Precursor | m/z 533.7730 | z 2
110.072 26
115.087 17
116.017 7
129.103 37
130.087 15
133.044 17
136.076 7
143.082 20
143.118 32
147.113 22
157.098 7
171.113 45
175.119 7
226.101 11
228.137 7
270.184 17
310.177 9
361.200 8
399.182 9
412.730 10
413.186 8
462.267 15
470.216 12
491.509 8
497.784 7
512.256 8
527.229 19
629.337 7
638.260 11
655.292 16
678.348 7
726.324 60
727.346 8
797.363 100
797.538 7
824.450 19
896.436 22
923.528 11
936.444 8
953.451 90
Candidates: {"IGVAAQNCYK": 0.99}
PTMs: none; Error: +3.5 ppm; Cleavages seen: 9 of 9; Protein: Triosephosphate isomerase (TPI1, A0A6J0UKQ9); Position in protein: 59-68; Stretches of unproven order: none
Explained peaks: int(AA-CO) 115.09 | y1-H2O 129.10 | y1-NH3 130.09 | immonium Y 136.08 | int(AA) 143.08 | a2 143.12 | y1 147.11 | int(GV) 157.10 | b2 171.11 | b3 270.18 | y2 310.18 | y7²⁺ 399.18 | y3 413.19 | y4 527.23 | y5-NH3 638.26 | y5 655.29 | y6 726.32 | y7 797.36 | y8 896.44 | y9 953.45

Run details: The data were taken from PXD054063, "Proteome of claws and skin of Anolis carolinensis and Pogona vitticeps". Organisms in this study: Anolis carolinensis and Pogona vitticeps. Sample details: material: back skin. The proteins had been digested by trypsin. Acquisition: HCD on Orbitrap Exploris 480.